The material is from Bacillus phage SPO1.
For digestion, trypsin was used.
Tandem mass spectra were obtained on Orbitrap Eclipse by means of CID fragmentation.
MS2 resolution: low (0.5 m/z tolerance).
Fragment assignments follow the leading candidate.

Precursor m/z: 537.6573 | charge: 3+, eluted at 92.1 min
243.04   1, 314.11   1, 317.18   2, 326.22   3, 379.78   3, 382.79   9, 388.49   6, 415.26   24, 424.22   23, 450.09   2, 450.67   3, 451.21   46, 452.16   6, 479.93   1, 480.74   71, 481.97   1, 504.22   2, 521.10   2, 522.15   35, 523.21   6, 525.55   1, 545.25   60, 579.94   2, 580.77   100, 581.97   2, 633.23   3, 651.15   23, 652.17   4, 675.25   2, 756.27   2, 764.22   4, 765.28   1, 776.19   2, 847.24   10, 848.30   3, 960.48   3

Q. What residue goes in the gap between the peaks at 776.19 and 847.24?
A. For a gap of 71.05, the match is alanine (A), with residue mass 71.04.

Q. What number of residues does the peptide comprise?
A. It contains 10 residues.

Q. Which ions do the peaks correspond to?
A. 451.21 = y1 +K[TMTpro]; 522.15 = y2 +A; 651.15 = y3 +E; 326.22 = y3^2; 764.22 = y4 +I; 382.79 = y4^2; 675.25 = b4; 776.19 = b5 +T; 388.49 = b5^2; 847.24 = b6 +A; 424.22 = b6^2; 960.48 = b7 +I; 480.74 = b7^2; 545.25 = b8^2 +E; 580.77 = b9^2 +A; 633.23 = y3-H2O; 415.26 = b6-H2O^2; 452.16 = y1 13C; 523.21 = y2 13C; 652.17 = y3 13C; 765.28 = y4 13C; 848.30 = b6 13C

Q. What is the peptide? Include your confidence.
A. [TMTpro]-EVAATAIEAK[TMTpro]
Estimated confidence: 99%
Not ruled out: none

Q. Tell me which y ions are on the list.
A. y1, y2, y3 and y4.

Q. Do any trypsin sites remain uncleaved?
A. No missed sites.

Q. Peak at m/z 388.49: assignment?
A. mz=388.49; ion=b5^2; description=the first 5 residues (EVAAT), charge 2+